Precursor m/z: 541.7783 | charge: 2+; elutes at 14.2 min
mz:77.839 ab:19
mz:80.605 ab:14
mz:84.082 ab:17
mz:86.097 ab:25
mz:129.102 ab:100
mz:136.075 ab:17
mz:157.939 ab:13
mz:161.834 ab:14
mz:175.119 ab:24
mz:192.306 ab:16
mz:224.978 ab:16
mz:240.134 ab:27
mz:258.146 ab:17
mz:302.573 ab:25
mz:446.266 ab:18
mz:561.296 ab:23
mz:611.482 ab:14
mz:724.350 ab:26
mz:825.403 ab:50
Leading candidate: EKTYDLTGR (confidence 0.99)
Modified residues: none; Precursor mass error: +1.5 ppm; Bond coverage: 5 of 8; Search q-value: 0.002; Organism: Aspergillus brasiliensis; Observed mass: 1081.542 Da; Residues the ladder does not order: E1-K2, L6-G8
Matched peaks: 84.08 imm. K-NH3 | 86.10 imm. L/I | 136.08 imm. Y | 175.12 y1 | 240.13 b2-H2O | 258.15 b2 | 446.27 y4 | 561.30 y5 | 724.35 y6 | 825.40 y7

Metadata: Species of origin: Aspergillus brasiliensis CBS 101740. Conditions of this sample: strain: CBS 101740; material: conidia; treatment: pulsed light; dose: 1.24 J/cm2. The enzyme used for digestion was trypsin. MS/MS acquired on Q Exactive HF.